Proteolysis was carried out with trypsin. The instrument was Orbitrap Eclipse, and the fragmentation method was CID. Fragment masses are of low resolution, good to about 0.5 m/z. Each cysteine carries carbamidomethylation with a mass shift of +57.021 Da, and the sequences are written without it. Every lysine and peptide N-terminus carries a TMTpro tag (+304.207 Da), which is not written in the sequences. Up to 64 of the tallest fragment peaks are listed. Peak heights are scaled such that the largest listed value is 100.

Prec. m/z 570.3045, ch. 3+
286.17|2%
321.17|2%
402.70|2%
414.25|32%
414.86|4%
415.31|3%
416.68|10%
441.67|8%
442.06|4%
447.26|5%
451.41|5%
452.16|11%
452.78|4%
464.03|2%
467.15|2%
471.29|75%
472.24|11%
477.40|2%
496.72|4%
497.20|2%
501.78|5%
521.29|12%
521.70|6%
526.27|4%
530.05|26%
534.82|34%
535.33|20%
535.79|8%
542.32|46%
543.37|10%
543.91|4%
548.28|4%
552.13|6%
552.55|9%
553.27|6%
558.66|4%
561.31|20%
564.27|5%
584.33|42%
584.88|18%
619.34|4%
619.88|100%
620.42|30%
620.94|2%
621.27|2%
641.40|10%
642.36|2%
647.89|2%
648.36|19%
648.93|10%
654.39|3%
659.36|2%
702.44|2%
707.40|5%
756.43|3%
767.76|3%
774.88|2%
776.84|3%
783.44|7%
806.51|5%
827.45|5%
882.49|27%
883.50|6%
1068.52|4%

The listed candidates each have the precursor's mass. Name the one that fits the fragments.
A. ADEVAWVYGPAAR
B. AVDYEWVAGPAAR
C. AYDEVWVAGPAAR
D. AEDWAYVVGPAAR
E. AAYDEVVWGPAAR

Choice C (AYDEVWVAGPAAR). For the b and y ions, the match counts are 3 for A, 8 for B, 11 for C, 6 for D and 4 for E.

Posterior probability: 0.99
Fragment matches: 414.25 -> y4, 471.29 -> y5, 472.24 -> y5 isotope, 521.29 -> b2-H2O, 534.82 -> b6++, 542.32 -> y6, 543.37 -> y6 isotope, 584.33 -> b7++, 619.88 -> b8++, 641.40 -> y7, 642.36 -> y7 isotope, 648.36 -> b9++, 654.39 -> b3, 783.44 -> b4, 827.45 -> y8, 882.49 -> b5, 883.50 -> b5 isotope, 1068.52 -> b6